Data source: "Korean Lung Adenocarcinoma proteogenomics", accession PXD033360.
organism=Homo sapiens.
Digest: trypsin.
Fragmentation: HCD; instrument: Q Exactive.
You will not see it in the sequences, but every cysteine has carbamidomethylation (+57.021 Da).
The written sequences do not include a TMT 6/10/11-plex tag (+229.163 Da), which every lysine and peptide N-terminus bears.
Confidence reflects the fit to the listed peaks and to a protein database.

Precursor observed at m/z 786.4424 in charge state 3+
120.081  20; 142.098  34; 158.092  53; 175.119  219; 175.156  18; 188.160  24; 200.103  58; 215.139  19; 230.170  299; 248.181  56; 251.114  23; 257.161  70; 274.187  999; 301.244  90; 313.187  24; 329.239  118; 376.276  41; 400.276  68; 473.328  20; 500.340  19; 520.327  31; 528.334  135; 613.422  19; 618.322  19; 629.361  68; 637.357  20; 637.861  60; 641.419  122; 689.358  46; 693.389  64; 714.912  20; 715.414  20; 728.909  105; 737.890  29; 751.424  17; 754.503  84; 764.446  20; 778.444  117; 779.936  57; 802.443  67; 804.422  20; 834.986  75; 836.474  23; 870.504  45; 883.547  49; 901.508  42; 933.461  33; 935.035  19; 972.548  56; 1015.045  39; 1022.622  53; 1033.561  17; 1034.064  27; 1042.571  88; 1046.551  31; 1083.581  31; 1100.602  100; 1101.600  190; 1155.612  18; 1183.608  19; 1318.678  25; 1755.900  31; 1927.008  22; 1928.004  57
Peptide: VAQLLERW[+31.9898]QAVLAQTDVR, 90%
Modifications: dioxidation on W8
Chemical formula: C101[13C]4H174N29[15N]O31
Monoisotopic mass: 2356.3066 Da
Error: -0.5 ppm
Share of listed intensity explained: 79%
Backbone bonds with an ion: 15 of 17
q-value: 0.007
Source protein: Plectin (PLEC, Q15149)
Order not fixed by the main ion series: Q14-D16
Annotation: 274.187 y2; 230.170 intact tag; 175.119 y1; 528.334 b3; 641.419 b4; 329.239 b1; 778.444 b11 2+; 728.909 b10 2+; 1100.602 y10; 301.244 a1; 1042.571 b16 2+; 754.503 b5; 834.986 b12 2+; 257.161 y2-NH3; 629.361 b8 2+; 400.276 b2; 802.443 y7; 693.389 b9 2+; 200.103 AQ internal; 972.548 y9; 158.092 y1-NH3; 1022.622 b7-NH3; 883.547 b6; 689.358 y6; 870.504 b13 2+; 901.508 y8; 1015.045 y17 2+; 1083.581 y10-NH3; 520.327 b7 2+; 737.890 y12 2+; 1034.064 b16-NH3 2+; 1318.678 y11; 313.187 AQL internal; 618.322 y5; 500.340 a3; 613.422 a4; 1033.561 b16-H2O 2+